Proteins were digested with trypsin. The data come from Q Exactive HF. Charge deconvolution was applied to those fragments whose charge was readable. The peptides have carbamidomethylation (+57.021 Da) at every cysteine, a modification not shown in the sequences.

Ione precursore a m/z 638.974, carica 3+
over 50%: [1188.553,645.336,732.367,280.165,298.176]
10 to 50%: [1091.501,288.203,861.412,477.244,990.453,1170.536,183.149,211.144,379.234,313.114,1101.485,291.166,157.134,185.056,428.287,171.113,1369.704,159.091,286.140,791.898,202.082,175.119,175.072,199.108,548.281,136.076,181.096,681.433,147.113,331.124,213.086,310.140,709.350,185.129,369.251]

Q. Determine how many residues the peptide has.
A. Its length is 18 residues.

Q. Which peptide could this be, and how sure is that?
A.
1. DSQPLSVPTEESPAWGSK (0.99)

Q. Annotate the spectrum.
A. 147.11 [y1], 159.09 [imm. W], 171.11 [internal PT-CO], 175.07 [a2], 181.10 [internal PT-H2O], 183.15 [internal PL-CO], 185.06 [b2-H2O], 199.11 [internal PT], 211.14 [internal PL], 280.17 [internal PLS-H2O], 291.17 [y3], 298.18 [internal PLS], 313.11 [b3-H2O], 331.12 [b3], 477.24 [y4], 548.28 [y5], 645.34 [y6], 709.35 [b7-H2O], 732.37 [y7], 861.41 [y8], 990.45 [y9], 1091.50 [y10], 1170.54 [y11-H2O], 1188.55 [y11]

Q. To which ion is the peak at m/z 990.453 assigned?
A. Ion: y9. m/z: 990.453. Corresponds to the last 9 residues (EESPAWGSK), charge 1+.

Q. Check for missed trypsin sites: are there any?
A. No, none.